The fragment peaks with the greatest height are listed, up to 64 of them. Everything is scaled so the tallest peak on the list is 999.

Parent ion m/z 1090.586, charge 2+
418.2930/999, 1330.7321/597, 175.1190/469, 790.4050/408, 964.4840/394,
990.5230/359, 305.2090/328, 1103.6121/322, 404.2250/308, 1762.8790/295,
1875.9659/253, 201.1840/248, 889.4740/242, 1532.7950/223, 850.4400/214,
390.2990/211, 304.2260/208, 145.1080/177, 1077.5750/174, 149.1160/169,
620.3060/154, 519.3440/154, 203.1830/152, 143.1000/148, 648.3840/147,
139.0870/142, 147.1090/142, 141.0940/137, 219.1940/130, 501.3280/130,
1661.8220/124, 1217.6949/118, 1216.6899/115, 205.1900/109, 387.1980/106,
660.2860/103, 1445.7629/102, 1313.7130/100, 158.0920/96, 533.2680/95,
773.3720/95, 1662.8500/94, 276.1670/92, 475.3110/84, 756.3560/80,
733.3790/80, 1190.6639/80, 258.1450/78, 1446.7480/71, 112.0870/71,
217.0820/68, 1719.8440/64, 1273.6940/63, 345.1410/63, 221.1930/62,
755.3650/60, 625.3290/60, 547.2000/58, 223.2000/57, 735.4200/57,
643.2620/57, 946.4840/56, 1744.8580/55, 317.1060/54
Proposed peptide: [iTRAQ8plex]-ITESDNILTVGLSEQTR (confidence 0.99)
Modifications: an iTRAQ 8-plex tag on the N-terminus
Chemical formula: C85[13C]7H158N25[15N]O34
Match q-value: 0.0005
Protein's organism: Phaeodactylum tricornutum
Measured neutral mass: 2179.157 Da
Assignments: 418.2930 -> b1 | 1330.7321 -> y12 | 175.1190 -> y1 | 790.4050 -> y7 | 964.4840 -> b6 | 990.5230 -> y9 | 1103.6121 -> y10 | 404.2250 -> y3 | 1762.8790 -> y16 | 889.4740 -> y8 | 1532.7950 -> y14 | 850.4400 -> b5 | 390.2990 -> a1 | 1077.5750 -> b7 | 620.3060 -> y5 | 519.3440 -> b2 | 648.3840 -> b3 | 501.3280 -> b2-H2O | 1661.8220 -> y15 | 1217.6949 -> y11 isotope | 1216.6899 -> y11 | 387.1980 -> y3-NH3 | 1445.7629 -> y13 | 1313.7130 -> y12-NH3 | 158.0920 -> y1-NH3 | 533.2680 -> y4 | 773.3720 -> y7-NH3 | 276.1670 -> y2 | 733.3790 -> y6 | 1190.6639 -> b8 | 258.1450 -> int. TVG | 112.0870 -> Imm-R-NH3 | 217.0820 -> int. ES | 1273.6940 -> b9-H2O | 345.1410 -> int. SEQ | 735.4200 -> b4 | 946.4840 -> b6-H2O | 1744.8580 -> y16-H2O

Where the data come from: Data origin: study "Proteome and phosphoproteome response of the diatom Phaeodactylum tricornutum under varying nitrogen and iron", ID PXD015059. The sample is from Phaeodactylum tricornutum. Sample conditions: material: cells. Protease: trypsin. Instrument | LTQ Orbitrap Velos.